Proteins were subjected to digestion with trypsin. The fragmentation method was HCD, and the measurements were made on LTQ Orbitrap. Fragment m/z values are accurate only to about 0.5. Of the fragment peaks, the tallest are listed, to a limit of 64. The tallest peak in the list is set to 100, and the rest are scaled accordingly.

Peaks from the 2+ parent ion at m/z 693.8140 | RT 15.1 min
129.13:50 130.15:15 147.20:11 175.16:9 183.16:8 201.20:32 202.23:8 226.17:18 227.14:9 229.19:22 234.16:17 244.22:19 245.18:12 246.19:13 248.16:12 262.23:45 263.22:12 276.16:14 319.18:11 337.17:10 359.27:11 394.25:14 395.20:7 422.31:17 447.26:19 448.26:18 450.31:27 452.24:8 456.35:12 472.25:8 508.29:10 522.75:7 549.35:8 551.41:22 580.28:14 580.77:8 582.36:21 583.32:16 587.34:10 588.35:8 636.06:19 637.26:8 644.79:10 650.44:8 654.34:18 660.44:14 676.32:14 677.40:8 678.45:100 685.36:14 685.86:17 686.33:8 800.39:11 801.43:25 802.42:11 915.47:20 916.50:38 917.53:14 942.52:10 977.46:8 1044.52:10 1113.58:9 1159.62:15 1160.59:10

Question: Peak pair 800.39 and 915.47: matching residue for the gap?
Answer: Spacing 115.08 -> aspartate (D), residue mass 115.03.

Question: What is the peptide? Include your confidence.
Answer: VEDKDFASTC(+57.02)SK
Reliability: 99%

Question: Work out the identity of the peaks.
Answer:
129.13: y1-H2O
147.20: y1
201.20: a2
229.19: b2
234.16: y2
394.25: y3
472.25: b4
582.36: y5
587.34: b5
800.39: y7
915.47: y8

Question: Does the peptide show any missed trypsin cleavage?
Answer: 1, located after K4.